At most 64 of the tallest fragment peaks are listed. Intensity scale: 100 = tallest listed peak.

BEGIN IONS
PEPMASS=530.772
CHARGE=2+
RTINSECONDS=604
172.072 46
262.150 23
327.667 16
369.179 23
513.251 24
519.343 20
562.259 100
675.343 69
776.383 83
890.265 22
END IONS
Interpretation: GNLTIGNESR [confident]
Matched intensity: 81%
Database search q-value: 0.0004
Protein: Trimethylamine methyltransferase (CPZ25_013040, A0A4P9C9K3)
Observed mass: 1059.529 Da
Order not fixed by the main ion series: G1-N2, G6-E8, S9-R10
Labelled peaks: y2 262.150 | y5 562.259 | y6 675.343 | y7 776.383 | b2 172.072 | b4-NH3 369.179

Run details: The analysed material came from Eubacterium maltosivorans. The sample: material: cells; medium: basal medium with 2.5 g/L peptone and 2.5 g/L yeast extract; treatment: betaine; dose: 20 mM; time: late exponential phase. Protease used: trypsin. Instrument: Orbitrap Exploris 480; fragmentation: HCD.